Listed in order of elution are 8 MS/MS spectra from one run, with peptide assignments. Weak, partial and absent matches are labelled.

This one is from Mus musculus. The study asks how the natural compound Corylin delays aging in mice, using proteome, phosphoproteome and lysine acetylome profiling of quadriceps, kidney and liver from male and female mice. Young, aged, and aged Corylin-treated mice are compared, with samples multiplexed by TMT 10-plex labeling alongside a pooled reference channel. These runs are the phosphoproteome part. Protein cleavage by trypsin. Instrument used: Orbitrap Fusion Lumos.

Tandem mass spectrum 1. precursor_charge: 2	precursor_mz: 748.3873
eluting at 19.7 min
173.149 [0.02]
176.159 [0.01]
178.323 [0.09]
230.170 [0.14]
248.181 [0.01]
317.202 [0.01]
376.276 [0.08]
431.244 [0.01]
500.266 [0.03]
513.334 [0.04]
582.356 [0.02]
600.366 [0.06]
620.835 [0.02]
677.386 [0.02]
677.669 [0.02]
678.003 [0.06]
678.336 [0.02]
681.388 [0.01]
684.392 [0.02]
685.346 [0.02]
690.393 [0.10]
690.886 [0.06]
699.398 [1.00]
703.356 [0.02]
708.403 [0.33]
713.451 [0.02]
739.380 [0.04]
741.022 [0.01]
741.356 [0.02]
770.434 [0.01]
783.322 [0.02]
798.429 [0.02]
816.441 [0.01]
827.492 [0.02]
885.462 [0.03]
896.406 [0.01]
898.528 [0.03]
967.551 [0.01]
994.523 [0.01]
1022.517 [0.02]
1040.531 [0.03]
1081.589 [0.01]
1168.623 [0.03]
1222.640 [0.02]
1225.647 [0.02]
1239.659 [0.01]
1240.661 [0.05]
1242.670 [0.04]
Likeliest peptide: [TMT6plex]-SNS[Phospho]ANISHK[TMT6plex]
Match probability: 0.99
Chemical formula: C54[13C]8H105N16[15N]2O22P
Monoisotopic mass: 1494.7598 Da
Peaks accounted for: {"699.398": "parent-H3PO4++", "230.170": "whole tag", "376.276": "y1+", "600.366": "y3+", "513.334": "y2+", "739.380": "parent-H2O++", "898.528": "y6+", "500.266": "b3-H3PO4+", "885.462": "b7-H3PO4+", "798.429": "b6-H3PO4+", "1022.517": "b8-H3PO4+", "827.492": "y5+", "713.451": "y4+", "685.346": "b5-H3PO4+", "582.356": "y3-H2O+", "783.322": "b5+", "431.244": "b2+", "1081.589": "y8-H3PO4+", "317.202": "b1+", "896.406": "b6+", "967.551": "y7-H3PO4+"}

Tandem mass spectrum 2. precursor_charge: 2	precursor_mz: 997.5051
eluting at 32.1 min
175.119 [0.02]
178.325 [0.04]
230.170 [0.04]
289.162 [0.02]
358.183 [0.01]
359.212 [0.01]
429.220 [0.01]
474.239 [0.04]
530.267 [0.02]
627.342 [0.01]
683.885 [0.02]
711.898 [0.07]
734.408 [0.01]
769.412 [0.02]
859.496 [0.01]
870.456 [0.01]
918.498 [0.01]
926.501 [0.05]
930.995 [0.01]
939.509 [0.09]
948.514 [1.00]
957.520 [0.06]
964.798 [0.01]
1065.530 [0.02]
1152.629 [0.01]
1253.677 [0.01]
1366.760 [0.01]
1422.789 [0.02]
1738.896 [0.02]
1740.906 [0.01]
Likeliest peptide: [TMT6plex]-EDK[TMT6plex]GTYTITAS[Phospho]NR
Match probability: 0.99
Chemical formula: C76[13C]8H139N20[15N]2O31P
Monoisotopic mass: 1992.9923 Da
Peaks accounted for: {"948.514": "parent-H3PO4++", "711.898": "y11-H3PO4++", "230.170": "whole tag", "474.239": "b2+", "175.119": "y1+", "289.162": "y2+", "769.412": "y12-H3PO4++", "530.267": "y5-H3PO4+", "1422.789": "y11-H3PO4+", "1065.530": "y10-H3PO4+", "683.885": "b8++", "1366.760": "b8+", "734.408": "b9++", "429.220": "y4-H3PO4+", "627.342": "b7++", "359.212": "b1+", "1152.629": "b6+", "358.183": "y3-H3PO4+", "1253.677": "b7+"}

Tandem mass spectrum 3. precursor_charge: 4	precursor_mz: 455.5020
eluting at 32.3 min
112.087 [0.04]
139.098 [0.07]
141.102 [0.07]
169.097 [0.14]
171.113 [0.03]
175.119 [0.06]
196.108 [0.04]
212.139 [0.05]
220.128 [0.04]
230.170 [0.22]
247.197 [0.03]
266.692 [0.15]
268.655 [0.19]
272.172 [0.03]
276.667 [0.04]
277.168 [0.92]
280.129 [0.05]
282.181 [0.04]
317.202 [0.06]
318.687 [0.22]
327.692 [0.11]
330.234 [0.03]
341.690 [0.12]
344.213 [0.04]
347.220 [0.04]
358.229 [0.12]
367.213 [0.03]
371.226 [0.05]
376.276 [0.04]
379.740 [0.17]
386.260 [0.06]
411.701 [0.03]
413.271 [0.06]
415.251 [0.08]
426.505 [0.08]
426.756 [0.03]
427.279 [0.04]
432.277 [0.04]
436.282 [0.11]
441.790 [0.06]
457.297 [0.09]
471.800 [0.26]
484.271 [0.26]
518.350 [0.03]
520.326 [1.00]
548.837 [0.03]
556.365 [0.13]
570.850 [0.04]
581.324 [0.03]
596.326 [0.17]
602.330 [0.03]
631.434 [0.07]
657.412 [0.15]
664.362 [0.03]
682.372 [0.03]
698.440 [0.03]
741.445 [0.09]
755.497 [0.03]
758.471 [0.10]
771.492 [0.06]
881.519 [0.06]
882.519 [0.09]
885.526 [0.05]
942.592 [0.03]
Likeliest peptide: [TMT6plex]-QGS[Phospho]PTPALPEK[TMT6plex]R
Match probability: 0.99
Chemical formula: C71[13C]8H134N19[15N]2O25P
Monoisotopic mass: 1817.9806 Da
Peaks accounted for: {"520.326": "y7++", "471.800": "y6++", "484.271": "b3-H3PO4+", "230.170": "whole tag", "379.740": "y4++", "266.692": "y2++", "358.229": "b1+", "436.282": "y5++", "758.471": "y4+", "741.445": "y4-NH3+", "415.251": "b2+", "175.119": "y1+", "371.226": "y4-NH3++", "112.087": "imm. R-NH3", "347.220": "y7+++", "282.181": "int PAL", "427.279": "y5-H2O++", "570.850": "y8++", "682.372": "b5-H3PO4+", "330.234": "a1+", "581.324": "b4-H3PO4+", "942.592": "y6+"}

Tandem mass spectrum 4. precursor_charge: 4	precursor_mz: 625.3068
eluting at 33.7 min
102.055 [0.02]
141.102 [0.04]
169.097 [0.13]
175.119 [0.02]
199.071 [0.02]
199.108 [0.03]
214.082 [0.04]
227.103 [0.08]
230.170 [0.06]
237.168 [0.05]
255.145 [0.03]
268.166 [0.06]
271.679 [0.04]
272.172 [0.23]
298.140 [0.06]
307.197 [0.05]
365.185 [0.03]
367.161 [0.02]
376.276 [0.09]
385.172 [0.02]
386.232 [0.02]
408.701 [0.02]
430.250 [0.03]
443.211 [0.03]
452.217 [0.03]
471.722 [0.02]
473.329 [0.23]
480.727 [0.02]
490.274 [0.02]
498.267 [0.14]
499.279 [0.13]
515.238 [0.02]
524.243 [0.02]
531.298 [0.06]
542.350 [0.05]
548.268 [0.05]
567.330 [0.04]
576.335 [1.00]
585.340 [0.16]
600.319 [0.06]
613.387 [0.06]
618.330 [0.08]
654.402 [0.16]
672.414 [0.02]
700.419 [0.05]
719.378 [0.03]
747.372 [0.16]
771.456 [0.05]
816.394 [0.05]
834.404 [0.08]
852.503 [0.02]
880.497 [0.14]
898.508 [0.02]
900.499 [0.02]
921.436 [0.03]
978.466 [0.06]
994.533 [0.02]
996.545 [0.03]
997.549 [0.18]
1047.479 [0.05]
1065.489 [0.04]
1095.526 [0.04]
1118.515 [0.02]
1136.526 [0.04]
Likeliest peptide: [TMT6plex]-AETSESSGSAPAVPEASAS[Phospho]PK[TMT6plex]
Match probability: 0.99
Chemical formula: C96[13C]8H171N24[15N]2O42P
Monoisotopic mass: 2497.1991 Da
Peaks accounted for: {"473.329": "y2+", "997.549": "y8-H3PO4+", "747.372": "b5+", "499.279": "y8-H3PO4++", "376.276": "y1+", "834.404": "b6+", "618.330": "b4+", "268.166": "int PAV", "531.298": "b3+", "298.140": "int PEA", "230.170": "whole tag", "613.387": "y4-H3PO4+", "600.319": "b4-H2O+", "978.466": "b8+", "237.168": "y2++", "1047.479": "b9-H2O+", "816.394": "b6-H2O+", "307.197": "y4-H3PO4++", "700.419": "y5-H3PO4+", "771.456": "y6-H3PO4+", "548.268": "y8++", "542.350": "y3-H3PO4+", "1136.526": "b10+", "271.679": "y3-H3PO4++", "1065.489": "b9+", "1095.526": "y8+", "430.250": "b2+", "921.436": "b7+", "719.378": "a5+", "1118.515": "b10-H2O+", "385.172": "int PEAS", "900.499": "y7-H3PO4+", "102.055": "imm. E", "386.232": "y6-H3PO4++"}

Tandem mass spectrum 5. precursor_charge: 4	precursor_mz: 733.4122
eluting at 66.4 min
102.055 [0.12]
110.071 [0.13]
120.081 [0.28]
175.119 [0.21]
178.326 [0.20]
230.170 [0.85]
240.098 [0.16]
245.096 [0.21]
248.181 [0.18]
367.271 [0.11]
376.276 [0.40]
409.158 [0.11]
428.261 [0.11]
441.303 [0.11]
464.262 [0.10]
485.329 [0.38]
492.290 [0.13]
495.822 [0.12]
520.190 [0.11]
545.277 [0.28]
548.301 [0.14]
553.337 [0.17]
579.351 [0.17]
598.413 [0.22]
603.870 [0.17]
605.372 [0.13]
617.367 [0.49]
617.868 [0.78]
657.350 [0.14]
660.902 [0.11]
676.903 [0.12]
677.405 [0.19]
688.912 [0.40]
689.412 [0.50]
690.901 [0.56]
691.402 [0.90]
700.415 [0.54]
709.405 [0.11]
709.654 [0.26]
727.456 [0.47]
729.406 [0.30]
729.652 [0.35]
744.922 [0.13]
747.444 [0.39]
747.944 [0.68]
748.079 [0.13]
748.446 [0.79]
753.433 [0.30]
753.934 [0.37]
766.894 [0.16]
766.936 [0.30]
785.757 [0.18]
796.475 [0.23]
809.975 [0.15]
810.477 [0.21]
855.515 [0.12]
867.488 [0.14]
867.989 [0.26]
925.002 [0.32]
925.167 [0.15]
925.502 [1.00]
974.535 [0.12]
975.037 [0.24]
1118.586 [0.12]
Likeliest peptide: [TMT6plex]-AK[TMT6plex]LQEEIQLREEAENNLAAFR
Match probability: 0.90
Chemical formula: C122[13C]8H214N34[15N]2O40
Monoisotopic mass: 2929.6027 Da
Peaks accounted for: {"230.170": "whole tag", "748.446": "b9-NH3++ iso1", "747.944": "b9-NH3++", "120.081": "imm. F", "175.119": "y1+", "579.351": "b6++", "766.894": "y13++", "102.055": "imm. E", "709.405": "b14+++", "441.303": "b4-H2O++", "464.262": "y4+"}

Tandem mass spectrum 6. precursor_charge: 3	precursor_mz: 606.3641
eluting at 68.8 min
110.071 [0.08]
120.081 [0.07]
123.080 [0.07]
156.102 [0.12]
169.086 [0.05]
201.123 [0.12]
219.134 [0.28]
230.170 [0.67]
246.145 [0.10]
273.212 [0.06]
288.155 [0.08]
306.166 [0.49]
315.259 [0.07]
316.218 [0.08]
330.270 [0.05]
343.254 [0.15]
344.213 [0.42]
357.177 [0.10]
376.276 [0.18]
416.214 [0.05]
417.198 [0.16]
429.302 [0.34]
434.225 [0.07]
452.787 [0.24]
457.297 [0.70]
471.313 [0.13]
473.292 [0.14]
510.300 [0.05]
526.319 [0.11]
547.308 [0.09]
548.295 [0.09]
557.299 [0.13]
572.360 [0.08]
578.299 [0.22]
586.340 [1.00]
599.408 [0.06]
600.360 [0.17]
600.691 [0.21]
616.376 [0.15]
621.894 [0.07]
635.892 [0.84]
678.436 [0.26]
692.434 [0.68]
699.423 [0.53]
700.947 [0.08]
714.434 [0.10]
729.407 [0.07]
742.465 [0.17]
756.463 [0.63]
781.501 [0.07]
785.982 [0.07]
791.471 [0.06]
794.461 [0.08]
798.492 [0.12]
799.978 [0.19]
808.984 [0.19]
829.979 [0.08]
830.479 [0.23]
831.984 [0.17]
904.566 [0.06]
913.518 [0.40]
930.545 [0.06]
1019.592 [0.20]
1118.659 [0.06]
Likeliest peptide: [TMT6plex]-DIQIVLDSNLTK[TMT6plex]
Match probability: 0.65
Also possible: [TMT6plex]-DIQIVDLSNLTK[TMT6plex], 0.20
Two adjacent residues could be the other way round.
Peaks accounted for for the leading candidate: {"586.340": "b3+", "230.170": "whole tag", "699.423": "b4+", "344.213": "y4-NH3++", "600.691": "parent-NH3+++", "1019.592": "y7+", "376.276": "y1+", "600.360": "parent-H2O+++", "616.376": "y9++", "798.492": "b5+", "1118.659": "y8+", "416.214": "int SNLT", "510.300": "y7++"}

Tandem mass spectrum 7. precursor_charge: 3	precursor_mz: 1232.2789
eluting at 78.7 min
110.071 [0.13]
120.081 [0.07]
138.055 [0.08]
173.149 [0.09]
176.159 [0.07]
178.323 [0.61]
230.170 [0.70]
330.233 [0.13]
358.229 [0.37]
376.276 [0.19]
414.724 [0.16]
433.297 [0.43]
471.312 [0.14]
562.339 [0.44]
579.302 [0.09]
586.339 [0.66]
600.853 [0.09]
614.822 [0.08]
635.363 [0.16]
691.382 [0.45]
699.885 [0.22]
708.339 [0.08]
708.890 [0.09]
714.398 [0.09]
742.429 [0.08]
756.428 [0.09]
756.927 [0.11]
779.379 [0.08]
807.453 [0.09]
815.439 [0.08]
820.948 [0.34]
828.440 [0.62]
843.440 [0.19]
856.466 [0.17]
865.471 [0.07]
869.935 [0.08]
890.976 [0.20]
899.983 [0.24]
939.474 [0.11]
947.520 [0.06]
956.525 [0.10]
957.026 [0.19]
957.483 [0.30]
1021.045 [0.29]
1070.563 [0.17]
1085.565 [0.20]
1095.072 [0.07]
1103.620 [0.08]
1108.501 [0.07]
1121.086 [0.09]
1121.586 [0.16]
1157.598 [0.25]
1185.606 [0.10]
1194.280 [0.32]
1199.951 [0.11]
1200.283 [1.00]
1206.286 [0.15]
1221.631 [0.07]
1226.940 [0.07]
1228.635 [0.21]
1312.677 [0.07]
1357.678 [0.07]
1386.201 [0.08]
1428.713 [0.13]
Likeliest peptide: [TMT6plex]-QIDQEK[TMT6plex]S[Phospho]ELQASLEEAEASLEHEEGK[TMT6plex]
Match probability: 0.99
Chemical formula: C145[13C]12H256N36[15N]3O60P
Monoisotopic mass: 3693.8231 Da
Peaks accounted for: {"230.170": "whole tag", "586.339": "b3+", "828.440": "y5+", "691.382": "y4+", "562.339": "y3+", "433.297": "y2+", "358.229": "b1+", "957.483": "y6+", "1157.598": "y8+", "699.885": "b8-H3PO4++", "1228.635": "y9+", "376.276": "y1+", "843.440": "b5+", "1070.563": "y7+", "414.724": "y5++", "635.363": "b7-H3PO4++", "471.312": "b2+", "330.233": "a1+", "1428.713": "y11+", "110.071": "imm. H", "756.927": "b9-H3PO4++ iso1", "939.474": "y6-H2O+", "600.853": "b6++", "756.428": "b9-H3PO4++", "714.398": "b4+", "579.302": "y8++", "614.822": "y9++", "815.439": "a5+", "779.379": "y12++", "1357.678": "y10+"}

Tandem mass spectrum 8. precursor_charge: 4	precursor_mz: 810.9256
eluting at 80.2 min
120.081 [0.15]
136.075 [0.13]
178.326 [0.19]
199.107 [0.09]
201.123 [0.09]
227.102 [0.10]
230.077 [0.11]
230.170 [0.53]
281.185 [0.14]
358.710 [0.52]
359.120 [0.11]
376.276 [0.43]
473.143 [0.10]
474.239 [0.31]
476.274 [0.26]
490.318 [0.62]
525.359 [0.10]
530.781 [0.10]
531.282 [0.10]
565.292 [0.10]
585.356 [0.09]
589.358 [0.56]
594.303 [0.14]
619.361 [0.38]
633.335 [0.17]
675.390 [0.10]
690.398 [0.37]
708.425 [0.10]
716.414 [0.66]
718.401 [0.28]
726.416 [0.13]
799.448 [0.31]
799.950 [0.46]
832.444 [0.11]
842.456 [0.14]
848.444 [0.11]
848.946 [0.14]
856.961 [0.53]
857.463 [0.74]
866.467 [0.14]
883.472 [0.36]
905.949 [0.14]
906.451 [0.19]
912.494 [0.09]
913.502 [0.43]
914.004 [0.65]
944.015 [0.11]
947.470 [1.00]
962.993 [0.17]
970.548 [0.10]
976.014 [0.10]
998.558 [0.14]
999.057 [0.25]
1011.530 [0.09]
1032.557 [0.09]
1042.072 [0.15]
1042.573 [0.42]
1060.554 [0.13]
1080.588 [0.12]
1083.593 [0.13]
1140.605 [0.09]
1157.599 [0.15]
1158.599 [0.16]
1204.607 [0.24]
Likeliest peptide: [TMT6plex]-M[Oxidation]VIENDLSGLIDFTRLPSPT[Phospho]PENK[TMT6plex]
Match probability: 0.55
Also possible: [TMT6plex]-M[Oxidation]VIENDLSGLIDFTRLPS[Phospho]PTPENK[TMT6plex], 0.35; [TMT6plex]-M[Oxidation]VIENDLSGLIDFT[Phospho]RLPSPTPENK[TMT6plex], 0.05
Same sequence; the site is what is uncertain.
Peaks accounted for for the leading candidate: {"947.470": "b6+", "857.463": "y13-H3PO4++ iso1", "716.414": "y4+", "914.004": "y14-H3PO4++ iso1", "490.318": "y2+", "589.358": "b3+", "230.170": "whole tag", "856.961": "y13-H3PO4++", "358.710": "y4++", "376.276": "y1+", "913.502": "y14-H3PO4++", "619.361": "y3+", "883.472": "b6-CH4SO+", "799.448": "y5-H3PO4+", "718.401": "b4+", "476.274": "b2+", "999.057": "y16-H3PO4++ iso1", "1204.607": "b9+", "906.451": "y13++ iso1", "120.081": "imm. F", "1042.072": "y17-H3PO4++", "998.558": "y16-H3PO4++", "848.946": "y12++ iso1", "905.949": "y13++", "1083.593": "b8-CH4SO+", "1060.554": "b7+", "1080.588": "b17++", "230.077": "int ND", "848.444": "y12++", "832.444": "b5+", "359.120": "int END", "675.390": "y10-H3PO4++", "227.102": "int PE", "525.359": "b3-CH4SO+", "199.107": "int PE-CO", "201.123": "int LS", "1140.605": "b9-CH4SO+", "1032.557": "a7+"}
Probable co-eluting peptide: [TMT6plex]-NLQQEISDLTEQIAEGGK[TMT6plex], 3+, precursor 811.11. Ions: b3+ 585.356, y5+ 690.398, b5+ 842.456, b7+ 1042.573, b8+ 1157.599